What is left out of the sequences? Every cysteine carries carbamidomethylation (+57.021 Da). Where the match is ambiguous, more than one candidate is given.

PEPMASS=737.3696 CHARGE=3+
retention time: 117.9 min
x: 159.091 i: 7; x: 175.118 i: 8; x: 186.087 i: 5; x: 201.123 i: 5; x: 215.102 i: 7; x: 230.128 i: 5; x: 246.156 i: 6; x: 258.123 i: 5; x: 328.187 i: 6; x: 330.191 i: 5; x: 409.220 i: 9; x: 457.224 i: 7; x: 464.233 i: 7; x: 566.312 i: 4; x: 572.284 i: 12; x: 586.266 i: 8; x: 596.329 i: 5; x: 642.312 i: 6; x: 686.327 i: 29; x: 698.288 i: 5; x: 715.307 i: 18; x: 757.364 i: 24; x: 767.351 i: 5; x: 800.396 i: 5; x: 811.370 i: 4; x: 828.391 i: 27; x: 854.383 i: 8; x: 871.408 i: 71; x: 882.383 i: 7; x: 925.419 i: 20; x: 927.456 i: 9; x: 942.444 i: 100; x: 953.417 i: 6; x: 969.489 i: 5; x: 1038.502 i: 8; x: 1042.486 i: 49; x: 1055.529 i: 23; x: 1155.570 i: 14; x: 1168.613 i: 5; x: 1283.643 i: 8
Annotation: 175.118: y1 | 246.156: y2 | 409.220: y3 | 572.284: y4 | 686.327: y5 | 757.364: y6 | 871.408: y7 | 942.444: y8 | 1055.529: y9 | 1168.613: y10 | 1283.643: y11 | 258.123: b2 | 457.224: b4 | 586.266: b5 | 715.307: b6 | 828.391: b7 | 927.456: b8 | 1042.486: b9 | 1155.570: b10 | 854.383: y7-NH3 | 925.419: y8-NH3 | 1038.502: y9-NH3 | 811.370: b7-NH3 | 230.128: a2 | 800.396: a7 | 186.087: internal AN | 215.102: internal VD | 328.187: internal IVD | 159.091: imm. W
Best hit: WAAQEEIVDLIANANYYAR
Probability: 0.99
Modifications: none | Intensity explained: 90% | Bonds covered: 16 of 18 | Organism: Mycobacterium tuberculosis | Precursor neutral mass: 2209.087 Da | Residues the ladder does not order: W1-A2, A3-Q4

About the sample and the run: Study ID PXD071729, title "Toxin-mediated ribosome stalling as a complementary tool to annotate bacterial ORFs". Organism of origin: Mycobacterium tuberculosis H37Rv. Digestion was done with trypsin. Note that the instrument was Orbitrap Eclipse.